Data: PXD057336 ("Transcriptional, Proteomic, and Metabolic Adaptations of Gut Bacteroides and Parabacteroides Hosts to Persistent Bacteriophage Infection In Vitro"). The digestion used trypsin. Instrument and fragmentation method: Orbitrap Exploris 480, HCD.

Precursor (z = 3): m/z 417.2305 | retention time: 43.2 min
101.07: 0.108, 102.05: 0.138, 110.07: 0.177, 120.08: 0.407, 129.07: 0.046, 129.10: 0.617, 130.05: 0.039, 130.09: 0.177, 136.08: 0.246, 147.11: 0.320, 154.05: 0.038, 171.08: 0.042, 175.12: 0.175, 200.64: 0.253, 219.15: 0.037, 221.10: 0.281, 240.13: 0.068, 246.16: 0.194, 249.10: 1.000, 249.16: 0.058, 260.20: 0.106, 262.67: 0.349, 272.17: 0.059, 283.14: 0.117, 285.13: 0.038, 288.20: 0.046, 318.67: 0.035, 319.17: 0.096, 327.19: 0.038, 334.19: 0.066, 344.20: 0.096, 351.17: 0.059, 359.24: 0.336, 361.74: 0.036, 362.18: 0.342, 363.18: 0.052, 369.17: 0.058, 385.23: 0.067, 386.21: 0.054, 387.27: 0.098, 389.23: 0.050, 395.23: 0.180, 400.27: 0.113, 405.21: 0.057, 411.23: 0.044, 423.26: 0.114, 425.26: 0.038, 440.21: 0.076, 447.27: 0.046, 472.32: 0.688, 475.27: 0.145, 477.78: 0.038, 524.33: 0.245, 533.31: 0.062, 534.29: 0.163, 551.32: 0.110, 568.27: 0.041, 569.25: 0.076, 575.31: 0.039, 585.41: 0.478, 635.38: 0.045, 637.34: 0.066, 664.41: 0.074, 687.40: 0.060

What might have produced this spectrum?
QKEAELQYIK (confidence 0.99)

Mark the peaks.
101.07 a1 | 102.05 Imm-E | 120.08 b2-H2O²⁺ | 129.10 y1-H2O | 130.09 y1-NH3 | 136.08 Imm-Y | 147.11 y1 | 240.13 b2-NH3 | 260.20 y2 | 285.13 b5-NH3²⁺ | 369.17 b3-NH3 | 405.21 b7-H2O²⁺ | 411.23 prec-H2O³⁺ | 423.26 y3 | 440.21 b4-NH3 | 534.29 y4-NH3 | 551.32 y4 | 568.27 b5-H2O | 569.25 b5-NH3 | 664.41 y5

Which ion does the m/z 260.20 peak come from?
The ion observed at m/z 260.20 is y2. It represents the last 2 residues (IK), charge 1+.